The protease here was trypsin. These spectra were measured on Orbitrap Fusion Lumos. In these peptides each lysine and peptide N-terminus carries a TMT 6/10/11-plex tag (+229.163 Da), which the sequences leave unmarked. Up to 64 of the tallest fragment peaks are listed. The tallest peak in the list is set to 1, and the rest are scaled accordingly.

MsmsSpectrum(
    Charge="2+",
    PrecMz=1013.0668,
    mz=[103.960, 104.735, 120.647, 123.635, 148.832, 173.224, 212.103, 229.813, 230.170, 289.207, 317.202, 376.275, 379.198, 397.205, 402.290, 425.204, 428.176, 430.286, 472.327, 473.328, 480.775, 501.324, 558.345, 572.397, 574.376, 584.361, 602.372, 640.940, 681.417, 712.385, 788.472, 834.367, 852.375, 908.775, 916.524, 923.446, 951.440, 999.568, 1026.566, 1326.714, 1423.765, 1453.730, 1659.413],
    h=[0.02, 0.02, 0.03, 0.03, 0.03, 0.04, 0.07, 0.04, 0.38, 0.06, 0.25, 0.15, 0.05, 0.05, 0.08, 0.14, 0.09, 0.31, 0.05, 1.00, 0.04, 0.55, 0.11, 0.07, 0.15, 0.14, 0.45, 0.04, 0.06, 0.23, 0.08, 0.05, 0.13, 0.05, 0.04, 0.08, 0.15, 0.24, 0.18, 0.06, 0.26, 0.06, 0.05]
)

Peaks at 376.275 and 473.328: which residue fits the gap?
Between the peaks lies a gap of 97.053, matching proline (P), for which the residue mass is 97.053.

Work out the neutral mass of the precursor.
In daltons, 2024.119, from (m/z − 1.00728) × 2.

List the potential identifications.
SLATPPTEPNSEVPK (firm, 99%)

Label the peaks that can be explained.
y2 = 473.328 | b3 = 501.324 | b4 = 602.372 | intact tag = 230.170 | b2 = 430.286 | y11 = 1423.765 | b1 = 317.202 | y7 = 999.568 | y11++ = 712.385 | b8 = 1026.566 | y1 = 376.275 | a4 = 574.376 | b4-H2O = 584.361 | internal PPTE = 425.204 | internal EPNS = 428.176 | a2 = 402.290 | y5 = 788.472 | y3 = 572.397 | internal PN = 212.103 | a1 = 289.207 | y10 = 1326.714 | b12 = 1453.730 | b5-H2O = 681.417